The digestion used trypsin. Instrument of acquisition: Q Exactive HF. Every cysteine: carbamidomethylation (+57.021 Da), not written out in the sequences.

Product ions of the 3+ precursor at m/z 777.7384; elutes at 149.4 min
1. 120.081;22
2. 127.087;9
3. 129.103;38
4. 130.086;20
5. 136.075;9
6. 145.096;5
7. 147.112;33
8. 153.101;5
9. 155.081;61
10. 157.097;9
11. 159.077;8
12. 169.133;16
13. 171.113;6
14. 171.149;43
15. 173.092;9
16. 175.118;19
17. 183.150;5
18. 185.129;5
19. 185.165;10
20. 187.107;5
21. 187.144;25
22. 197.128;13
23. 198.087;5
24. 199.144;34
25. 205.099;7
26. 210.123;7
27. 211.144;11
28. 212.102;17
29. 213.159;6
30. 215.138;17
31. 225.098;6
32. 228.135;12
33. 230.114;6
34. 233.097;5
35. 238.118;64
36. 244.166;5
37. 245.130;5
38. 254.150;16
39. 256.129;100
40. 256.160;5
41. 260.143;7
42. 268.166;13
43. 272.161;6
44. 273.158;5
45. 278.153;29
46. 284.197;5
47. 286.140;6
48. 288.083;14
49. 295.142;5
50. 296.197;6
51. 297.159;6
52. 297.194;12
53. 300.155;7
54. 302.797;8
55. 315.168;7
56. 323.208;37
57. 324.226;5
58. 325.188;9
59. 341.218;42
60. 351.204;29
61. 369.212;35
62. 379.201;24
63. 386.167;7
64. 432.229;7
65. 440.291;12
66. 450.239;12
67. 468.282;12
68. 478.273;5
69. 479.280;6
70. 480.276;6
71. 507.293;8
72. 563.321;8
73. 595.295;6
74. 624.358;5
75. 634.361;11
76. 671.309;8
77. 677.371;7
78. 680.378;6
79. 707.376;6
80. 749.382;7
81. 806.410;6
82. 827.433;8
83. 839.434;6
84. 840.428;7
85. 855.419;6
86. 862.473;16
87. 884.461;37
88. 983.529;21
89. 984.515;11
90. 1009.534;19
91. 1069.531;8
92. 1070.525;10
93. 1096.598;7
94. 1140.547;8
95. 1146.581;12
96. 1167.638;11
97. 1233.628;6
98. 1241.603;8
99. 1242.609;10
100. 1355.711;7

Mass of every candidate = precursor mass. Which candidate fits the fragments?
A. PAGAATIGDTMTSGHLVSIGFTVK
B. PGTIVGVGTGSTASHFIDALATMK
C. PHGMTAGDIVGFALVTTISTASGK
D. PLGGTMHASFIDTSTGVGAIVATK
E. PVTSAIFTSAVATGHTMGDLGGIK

B, sequence PGTIVGVGTGSTASHFIDALATMK.

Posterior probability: 0.99
Ion assignments:
mz,ion
120.081,immonium F
127.087,a2
129.103,y1-H2O
130.086,y1-NH3
145.096,TA-CO internal
147.112,y1
155.081,b2
157.097,VG internal
159.077,GT internal
173.092,TA internal
185.129,AL internal
185.165,IV-CO internal
187.144,TI-CO internal
197.128,TI-H2O internal
205.099,TM-CO internal
213.159,IV internal
215.138,TI internal
225.098,SH internal
228.135,a3
233.097,TM internal
238.118,b3-H2O
254.150,GTI-H2O internal
256.129,b3
260.143,y2-H2O
272.161,GTI internal
273.158,y5-H2O++
278.153,y2
300.155,IDA internal
315.168,GVGT internal
341.218,a4
351.204,b4-H2O
369.212,b4
379.201,y3
432.229,y4-H2O
450.239,y4
468.282,b5
507.293,b6-H2O
563.321,y5
634.361,y6
749.382,y7
840.428,b18-H2O++
862.473,y8
1009.534,y9
1233.628,y11